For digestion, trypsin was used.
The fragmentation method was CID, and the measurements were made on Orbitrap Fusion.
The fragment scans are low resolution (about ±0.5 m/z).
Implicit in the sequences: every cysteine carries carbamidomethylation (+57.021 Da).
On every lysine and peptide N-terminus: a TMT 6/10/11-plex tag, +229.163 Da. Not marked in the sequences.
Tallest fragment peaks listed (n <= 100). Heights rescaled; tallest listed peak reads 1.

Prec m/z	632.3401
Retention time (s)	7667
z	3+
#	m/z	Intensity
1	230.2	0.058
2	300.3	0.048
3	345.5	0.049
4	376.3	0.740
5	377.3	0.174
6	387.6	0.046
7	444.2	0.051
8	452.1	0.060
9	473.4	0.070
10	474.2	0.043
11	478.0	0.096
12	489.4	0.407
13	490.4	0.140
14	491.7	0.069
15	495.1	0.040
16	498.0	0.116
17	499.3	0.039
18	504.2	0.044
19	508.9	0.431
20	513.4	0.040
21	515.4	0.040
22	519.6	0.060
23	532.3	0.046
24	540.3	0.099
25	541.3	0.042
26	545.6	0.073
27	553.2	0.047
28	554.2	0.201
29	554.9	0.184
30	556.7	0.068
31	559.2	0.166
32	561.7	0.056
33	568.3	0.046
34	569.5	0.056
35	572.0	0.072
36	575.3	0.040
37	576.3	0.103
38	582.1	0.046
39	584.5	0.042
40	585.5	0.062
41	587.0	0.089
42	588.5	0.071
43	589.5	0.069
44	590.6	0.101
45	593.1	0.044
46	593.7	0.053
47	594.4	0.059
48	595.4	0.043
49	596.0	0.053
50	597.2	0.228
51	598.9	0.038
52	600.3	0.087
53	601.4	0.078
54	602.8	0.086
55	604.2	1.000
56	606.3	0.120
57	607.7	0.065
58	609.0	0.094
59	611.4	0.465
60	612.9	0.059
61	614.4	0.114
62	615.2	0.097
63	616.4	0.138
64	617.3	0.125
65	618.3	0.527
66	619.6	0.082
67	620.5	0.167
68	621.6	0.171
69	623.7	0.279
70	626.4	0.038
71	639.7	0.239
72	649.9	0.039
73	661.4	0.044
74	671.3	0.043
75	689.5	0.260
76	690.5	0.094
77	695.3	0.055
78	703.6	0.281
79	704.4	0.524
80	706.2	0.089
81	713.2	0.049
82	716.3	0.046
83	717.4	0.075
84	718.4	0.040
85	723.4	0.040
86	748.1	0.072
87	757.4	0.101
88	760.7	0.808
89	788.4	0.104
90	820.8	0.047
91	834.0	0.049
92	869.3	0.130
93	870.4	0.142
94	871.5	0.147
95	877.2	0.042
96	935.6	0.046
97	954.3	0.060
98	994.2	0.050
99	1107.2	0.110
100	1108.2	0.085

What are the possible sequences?
DLNM[Oxidation]DCIVAEIK (confident)

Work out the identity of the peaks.
376.3 = y1; 489.4 = y2; 618.3 = y3; 689.5 = y4; 788.4 = y5; 498.0 = b6 2+; 604.2 = b8 2+; 639.7 = b9 2+; 760.7 = b11 2+; 600.3 = y3-H2O; 377.3 = y1 isotope; 490.4 = y2 isotope; 690.5 = y4 isotope

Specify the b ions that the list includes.
b6, b8, b9 and b11.